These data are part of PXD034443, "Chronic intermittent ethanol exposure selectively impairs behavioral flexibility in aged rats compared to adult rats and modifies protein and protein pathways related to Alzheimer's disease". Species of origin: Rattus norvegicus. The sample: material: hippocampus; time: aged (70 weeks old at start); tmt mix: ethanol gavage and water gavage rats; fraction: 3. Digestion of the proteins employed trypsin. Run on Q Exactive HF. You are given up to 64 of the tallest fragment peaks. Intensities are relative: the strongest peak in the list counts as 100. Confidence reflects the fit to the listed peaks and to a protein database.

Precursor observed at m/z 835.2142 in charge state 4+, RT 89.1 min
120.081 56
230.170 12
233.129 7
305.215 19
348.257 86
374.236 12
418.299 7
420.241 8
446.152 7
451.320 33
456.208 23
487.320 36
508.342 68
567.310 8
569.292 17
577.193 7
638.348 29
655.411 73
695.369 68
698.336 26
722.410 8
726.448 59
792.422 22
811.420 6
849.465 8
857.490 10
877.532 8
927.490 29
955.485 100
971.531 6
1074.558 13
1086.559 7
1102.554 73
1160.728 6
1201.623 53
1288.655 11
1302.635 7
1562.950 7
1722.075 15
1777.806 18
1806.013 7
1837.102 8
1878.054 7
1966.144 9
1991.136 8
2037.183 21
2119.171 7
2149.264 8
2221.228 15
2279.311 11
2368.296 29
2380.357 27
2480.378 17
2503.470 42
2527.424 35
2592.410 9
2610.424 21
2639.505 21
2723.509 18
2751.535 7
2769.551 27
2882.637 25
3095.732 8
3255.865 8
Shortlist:
- (+304.21)-C(+47.98)LELFTELAEDK(+304.21)ENYK(+304.21)K(+304.21), 0.90
Modified residues: a TMTpro tag on the N-terminus, trioxidation on C1, a TMTpro tag on K12, a TMTpro tag on K16 and a TMTpro tag on K17; Theoretical neutral mass: 3336.8269 Da; Error: +0.2 ppm; Bond coverage: 12 of 16; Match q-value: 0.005; Neutral mass: 3336.828 Da; Order taken from the database: E7-L8, K12-E13, N14-K16
Interpreted peaks:
mz,ion
120.08,immonium F
305.22,intact tag
451.32,y1
456.21,b1
569.29,b2
698.34,b3
811.42,b4
1160.73,y4
1722.08,y6
1837.10,y7
1966.14,y8
2037.18,y9
2279.31,y11
2380.36,y12
2527.42,y13
2751.54,y15-H2O
2769.55,y15
2882.64,y16